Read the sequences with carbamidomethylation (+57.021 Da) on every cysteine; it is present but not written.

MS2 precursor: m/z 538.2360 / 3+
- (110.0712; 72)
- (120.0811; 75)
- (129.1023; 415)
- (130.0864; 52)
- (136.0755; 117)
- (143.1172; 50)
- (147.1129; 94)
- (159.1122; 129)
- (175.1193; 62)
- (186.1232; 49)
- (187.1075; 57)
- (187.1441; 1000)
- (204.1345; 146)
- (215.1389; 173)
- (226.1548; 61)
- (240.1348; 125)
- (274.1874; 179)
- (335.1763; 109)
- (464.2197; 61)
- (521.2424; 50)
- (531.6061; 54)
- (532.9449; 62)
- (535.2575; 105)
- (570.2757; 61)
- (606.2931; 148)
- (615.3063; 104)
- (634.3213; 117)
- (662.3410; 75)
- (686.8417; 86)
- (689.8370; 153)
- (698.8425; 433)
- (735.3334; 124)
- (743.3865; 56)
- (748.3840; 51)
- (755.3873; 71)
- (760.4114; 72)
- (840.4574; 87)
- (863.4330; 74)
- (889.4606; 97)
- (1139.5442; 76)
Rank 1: DSYFETHSVEDAGR, low, 60%
What each peak is:
imm Y 136.0755
imm F 120.0811
imm H 110.0712
y1 175.1193
Likely also present: TIEKFEKEAAEMGK (3+, m/z 537.61): y1 147.1129, y2 204.1345, b2 215.1389, y3 335.1763, y4 464.2197, y5 535.2575, y6 606.2931, y7 735.3334, b6 748.3840, y8 863.4330, y10 1139.5442

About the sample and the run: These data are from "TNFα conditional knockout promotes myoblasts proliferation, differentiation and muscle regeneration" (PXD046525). The sample comes from Mus musculus. Recorded for this sample: material: primary myoblasts; genotype: floxed control (Tnf flox); time: 2 days differentiation; extract: cytoplasmic protein fraction. Digestion protease: trypsin. Instrument: Orbitrap Exploris 480, HCD.